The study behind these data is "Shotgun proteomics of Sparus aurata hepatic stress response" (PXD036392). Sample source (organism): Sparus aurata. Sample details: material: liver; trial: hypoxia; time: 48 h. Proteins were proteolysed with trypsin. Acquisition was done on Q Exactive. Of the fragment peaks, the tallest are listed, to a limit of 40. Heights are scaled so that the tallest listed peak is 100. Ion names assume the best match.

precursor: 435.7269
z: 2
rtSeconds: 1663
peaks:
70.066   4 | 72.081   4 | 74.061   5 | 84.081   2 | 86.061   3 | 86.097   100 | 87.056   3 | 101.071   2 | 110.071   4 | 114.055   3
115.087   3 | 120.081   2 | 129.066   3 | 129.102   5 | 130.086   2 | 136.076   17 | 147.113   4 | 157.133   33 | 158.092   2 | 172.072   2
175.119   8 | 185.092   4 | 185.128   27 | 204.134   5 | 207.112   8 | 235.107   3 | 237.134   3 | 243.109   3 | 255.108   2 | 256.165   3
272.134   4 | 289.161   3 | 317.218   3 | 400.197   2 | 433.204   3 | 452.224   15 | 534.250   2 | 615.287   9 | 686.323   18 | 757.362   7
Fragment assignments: 86.097 imm. L/I; 87.056 imm. N; 136.076 imm. Y; 157.133 a2; 158.092 y1-NH3; 175.119 y1; 185.128 b2; 207.112 int AY-CO; 235.107 int AY; 256.165 b3; 272.134 y2-NH3; 289.161 y2; 452.224 y3; 615.287 y4; 686.323 y5; 757.362 y6
Best hit: LAAYYNR
ID confidence: secure
Molecular formula: C40H59N11O11
Share of listed intensity explained: 78%
Bonds covered: 6 of 6
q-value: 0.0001
Stretches of unproven order: none